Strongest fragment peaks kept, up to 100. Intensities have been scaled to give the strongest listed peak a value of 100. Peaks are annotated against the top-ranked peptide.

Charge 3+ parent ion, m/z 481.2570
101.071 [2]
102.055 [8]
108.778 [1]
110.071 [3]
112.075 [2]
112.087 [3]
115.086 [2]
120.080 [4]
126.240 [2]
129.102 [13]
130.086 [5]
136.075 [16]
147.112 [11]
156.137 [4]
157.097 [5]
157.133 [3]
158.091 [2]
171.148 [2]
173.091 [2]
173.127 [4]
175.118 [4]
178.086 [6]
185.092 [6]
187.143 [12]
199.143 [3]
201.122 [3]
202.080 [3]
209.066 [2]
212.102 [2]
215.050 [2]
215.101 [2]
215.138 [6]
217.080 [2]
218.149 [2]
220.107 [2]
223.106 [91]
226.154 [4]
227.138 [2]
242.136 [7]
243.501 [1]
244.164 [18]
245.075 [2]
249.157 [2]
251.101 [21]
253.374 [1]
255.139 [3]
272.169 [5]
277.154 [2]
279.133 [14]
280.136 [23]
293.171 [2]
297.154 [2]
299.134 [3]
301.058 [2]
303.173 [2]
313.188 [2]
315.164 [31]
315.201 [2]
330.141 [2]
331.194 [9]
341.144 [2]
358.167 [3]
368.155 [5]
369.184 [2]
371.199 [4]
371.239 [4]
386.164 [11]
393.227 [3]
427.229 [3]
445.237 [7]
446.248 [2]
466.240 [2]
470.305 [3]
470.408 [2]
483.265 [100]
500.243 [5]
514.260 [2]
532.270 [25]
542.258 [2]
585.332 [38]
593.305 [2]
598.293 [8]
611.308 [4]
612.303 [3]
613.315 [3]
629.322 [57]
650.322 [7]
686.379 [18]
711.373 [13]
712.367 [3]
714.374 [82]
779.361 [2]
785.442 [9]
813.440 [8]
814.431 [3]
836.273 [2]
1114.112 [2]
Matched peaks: 147.112 y1, 244.164 y2, 331.194 y3, 445.237 y4, 532.270 y5, 629.322 y6, 315.164 y6^2+, 215.138 b2, 371.239 b3, 470.305 b4, 585.332 b5, 293.171 b5^2+, 714.374 b6, 813.440 b7, 129.102 y1-18, 130.086 y1-17, 226.154 y2-18, 227.138 y2-17, 313.188 y3-18, 157.097 y3-18^2+, 427.229 y4-18, 514.260 y5-18, 611.308 y6-18, 187.143 a2, 686.379 a6, 785.442 a7, 185.092 int PS, 202.080 int SN, 215.101 int VD, 217.080 int DE-28, 245.075 int DE, 299.134 int PSN, 371.199 int RVD, 386.164 int PSNS, 500.243 int RVDE, 102.055 immonium E, 112.087 immonium R-17
Shortlist:
* TIRVDEVPSNSPK - confident
PTMs: none | Elemental formula: C61H104N18O22 | Theoretical neutral mass: 1440.7573 Da | Explained intensity: 50% | Protein's organism: Nitrospira moscoviensis | Observed mass: 1440.749 Da

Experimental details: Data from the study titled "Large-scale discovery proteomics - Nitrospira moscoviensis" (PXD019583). Taxonomy: Nitrospira moscoviensis. Protein digestion was performed with trypsin. Tandem mass spectra were obtained on Q Exactive.